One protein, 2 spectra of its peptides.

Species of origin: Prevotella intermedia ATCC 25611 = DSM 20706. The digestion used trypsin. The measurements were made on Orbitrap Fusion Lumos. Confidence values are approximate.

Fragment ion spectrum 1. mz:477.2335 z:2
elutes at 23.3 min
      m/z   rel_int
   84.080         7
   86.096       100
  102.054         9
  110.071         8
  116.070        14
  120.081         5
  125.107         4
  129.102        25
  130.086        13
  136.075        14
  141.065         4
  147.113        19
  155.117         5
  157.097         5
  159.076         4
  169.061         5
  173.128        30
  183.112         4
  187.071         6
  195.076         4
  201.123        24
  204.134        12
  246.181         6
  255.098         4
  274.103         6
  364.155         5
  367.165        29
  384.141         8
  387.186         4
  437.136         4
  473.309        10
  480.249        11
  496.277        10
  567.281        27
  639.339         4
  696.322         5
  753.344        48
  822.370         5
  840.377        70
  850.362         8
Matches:
- LSGESLM(diox)GK [0.90]
Fragment ions: 147.113 y1 +K; 204.134 y2 +G; 367.165 y3 +M(diox); 480.249 y4 +L; 567.281 y5 +S; 696.322 y6 +E; 753.344 y7 +G; 840.377 y8 +S; 201.123 b2 +LS; 387.186 b4 +GE; 129.102 y1-H2O; 130.086 y1-NH3; 822.370 y8-H2O; 183.112 b2-H2O; 173.128 a2; 159.076 int(GE-CO); 169.061 int(GE-H2O); 187.071 int(GE); 274.103 int(SGE); 364.155 int(SLM(diox)); 84.080 immonium K-NH3; 86.096 immonium L/I; 102.054 immonium E

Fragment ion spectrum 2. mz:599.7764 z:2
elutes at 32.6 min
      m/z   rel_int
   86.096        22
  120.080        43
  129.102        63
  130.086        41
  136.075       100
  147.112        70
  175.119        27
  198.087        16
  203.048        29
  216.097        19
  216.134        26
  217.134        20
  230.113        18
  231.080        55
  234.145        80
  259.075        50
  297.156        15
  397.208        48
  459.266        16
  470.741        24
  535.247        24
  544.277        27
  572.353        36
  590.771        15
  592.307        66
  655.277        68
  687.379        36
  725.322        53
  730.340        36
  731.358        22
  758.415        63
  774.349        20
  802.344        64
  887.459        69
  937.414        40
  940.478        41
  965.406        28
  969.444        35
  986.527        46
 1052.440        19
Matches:
- M(ox)E(-h2o)PIGEFYSK [0.90]
Fragment ions: 147.112 y1 +K; 234.145 y2 +S; 397.208 y3 +Y; 544.277 y4 +F; 730.340 y6 +GE; 940.478 y8 +PI; 470.741 y8++; 259.075 b2 +M(ox)E(-h2o); 655.277 b6; 802.344 b7 +F; 965.406 b8 +Y; 1052.440 b9 +S; 129.102 y1-H2O; 130.086 y1-NH3; 216.134 y2-H2O; 231.080 a2; 774.349 a7; 937.414 a8; 590.771 prec-H2O++; 86.096 immonium L/I; 120.080 immonium F; 136.075 immonium Y

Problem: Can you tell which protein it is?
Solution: Uridylate kinase (pyrH, A0A2D3LJI7).

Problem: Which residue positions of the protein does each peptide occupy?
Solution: LSGESLMGK (11-19), MEPIGEFYSK (105-114).

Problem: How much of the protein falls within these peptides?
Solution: 19/236 residues (8%).